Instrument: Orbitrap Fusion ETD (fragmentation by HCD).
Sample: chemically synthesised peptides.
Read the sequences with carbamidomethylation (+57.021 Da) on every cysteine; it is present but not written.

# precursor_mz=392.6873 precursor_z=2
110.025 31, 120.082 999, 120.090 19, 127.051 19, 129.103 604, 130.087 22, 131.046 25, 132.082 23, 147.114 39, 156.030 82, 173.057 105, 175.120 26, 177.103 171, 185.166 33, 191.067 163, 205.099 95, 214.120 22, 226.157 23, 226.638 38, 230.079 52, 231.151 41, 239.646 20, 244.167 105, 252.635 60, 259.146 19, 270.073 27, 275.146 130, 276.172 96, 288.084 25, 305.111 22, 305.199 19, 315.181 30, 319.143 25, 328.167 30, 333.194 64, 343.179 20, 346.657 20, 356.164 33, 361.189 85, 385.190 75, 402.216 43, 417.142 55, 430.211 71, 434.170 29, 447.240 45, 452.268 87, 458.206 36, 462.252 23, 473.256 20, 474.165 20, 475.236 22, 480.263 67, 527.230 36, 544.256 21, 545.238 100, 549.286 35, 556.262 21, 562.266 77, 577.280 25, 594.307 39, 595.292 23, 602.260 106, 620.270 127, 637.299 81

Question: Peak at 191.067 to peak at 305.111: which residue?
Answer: The step is 114.044; asparagine (N) has residue mass 114.043 and matches it.

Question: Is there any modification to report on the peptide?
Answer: No modifications to list.

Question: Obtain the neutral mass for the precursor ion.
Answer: 783.360 Da; that is (m/z − 1.00728) times 2.

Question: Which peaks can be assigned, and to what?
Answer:
mz,ion
120.082,imm(F)
177.103,int GF-CO
191.067,y2
620.270,y6-NH3
173.057,y2-H2O
276.172,b2
205.099,int GF
452.268,a4
637.299,y6
480.263,b4
333.194,b3
230.079,int ND
447.240,int KGFN
594.307,b5
315.181,b3-H2O
434.170,y4-H2O
288.084,y3-NH3
577.280,b5-NH3
319.143,int GFN
462.252,b4-H2O
305.111,y3
346.657,b6-NH3²⁺
305.199,a3
259.146,b2-NH3

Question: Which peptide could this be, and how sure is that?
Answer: FKGFNDG (confidence 99%)

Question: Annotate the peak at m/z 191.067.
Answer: Peak m/z 191.067 -> y2: the last 2 residues (DG), charge 1+.

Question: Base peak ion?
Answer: m/z 120.082 is labelled imm(F), which refers to the immonium ion of phenylalanine.

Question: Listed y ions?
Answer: y2, y3 and y6.